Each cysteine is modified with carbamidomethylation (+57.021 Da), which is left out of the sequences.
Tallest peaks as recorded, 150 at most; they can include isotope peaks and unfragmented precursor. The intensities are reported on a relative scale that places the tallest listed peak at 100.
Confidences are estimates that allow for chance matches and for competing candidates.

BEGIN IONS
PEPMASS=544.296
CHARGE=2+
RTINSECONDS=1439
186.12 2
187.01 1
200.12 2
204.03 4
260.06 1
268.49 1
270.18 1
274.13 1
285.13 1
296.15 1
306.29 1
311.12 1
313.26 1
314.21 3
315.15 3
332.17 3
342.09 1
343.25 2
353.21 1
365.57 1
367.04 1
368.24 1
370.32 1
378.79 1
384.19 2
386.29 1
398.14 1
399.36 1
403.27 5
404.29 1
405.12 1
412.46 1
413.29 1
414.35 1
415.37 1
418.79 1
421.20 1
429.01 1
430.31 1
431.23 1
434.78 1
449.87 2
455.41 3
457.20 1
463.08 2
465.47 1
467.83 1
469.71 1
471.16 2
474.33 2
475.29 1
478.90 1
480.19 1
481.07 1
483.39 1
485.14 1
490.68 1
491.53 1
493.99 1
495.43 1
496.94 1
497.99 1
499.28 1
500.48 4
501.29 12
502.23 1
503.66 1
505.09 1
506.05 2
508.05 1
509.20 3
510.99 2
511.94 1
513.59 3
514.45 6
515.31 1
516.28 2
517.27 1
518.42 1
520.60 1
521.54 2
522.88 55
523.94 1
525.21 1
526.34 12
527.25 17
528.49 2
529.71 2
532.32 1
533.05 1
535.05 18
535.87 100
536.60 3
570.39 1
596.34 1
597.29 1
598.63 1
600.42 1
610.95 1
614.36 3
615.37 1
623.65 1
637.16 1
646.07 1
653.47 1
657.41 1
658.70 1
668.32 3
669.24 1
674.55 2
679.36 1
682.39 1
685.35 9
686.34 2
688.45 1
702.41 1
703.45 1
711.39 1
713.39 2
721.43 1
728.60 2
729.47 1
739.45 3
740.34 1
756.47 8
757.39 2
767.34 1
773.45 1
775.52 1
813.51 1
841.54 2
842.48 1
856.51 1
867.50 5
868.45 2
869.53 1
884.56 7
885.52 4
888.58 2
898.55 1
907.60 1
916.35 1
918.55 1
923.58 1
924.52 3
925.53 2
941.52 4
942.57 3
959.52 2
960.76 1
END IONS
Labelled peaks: 204.03 = y2; 314.21 = y3-H2O; 315.15 = y3-NH3; 332.17 = y3; 403.27 = y4; 404.29 = y4 isotope; 474.33 = y5; 475.29 = y5 isotope; 526.34 = b4-NH3; 527.25 = y6-H2O; 535.05 = parent-H2O++; 614.36 = b5; 615.37 = b5 isotope; 668.32 = b6-NH3; 669.24 = b6-NH3 isotope; 685.35 = b6; 686.34 = b6 isotope; 739.45 = b7-NH3; 740.34 = b7-NH3 isotope; 756.47 = b7; 867.50 = b8-NH3; 868.45 = b8-NH3 isotope; 884.56 = b8; 885.52 = b8 isotope; 924.52 = b9-NH3; 925.53 = b9-NH3 isotope; 941.52 = b9; 942.57 = b9 isotope
Potential peptides: {"(carb)-RLTEAAAQGK": 0.85}
Mods: carbamylation on the N-terminus; Monoisotopic mass: 1086.5782 Da; Share of listed intensity explained: 30%; From protein: Uncharacterized protein YpgR (ypgR, P54169); Neutral mass: 1086.577 Da

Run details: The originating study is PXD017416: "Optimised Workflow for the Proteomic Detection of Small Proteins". This one is from Bacillus subtilis subsp. subtilis str. 168. Conditions of this sample: strain: 168 trp+; material: cells; extract: Lys-C digest; method: LTQ Orbitrap Elite, CID. Spectra were acquired by CID fragmentation. The fragment scans are low resolution (about ±0.5 m/z).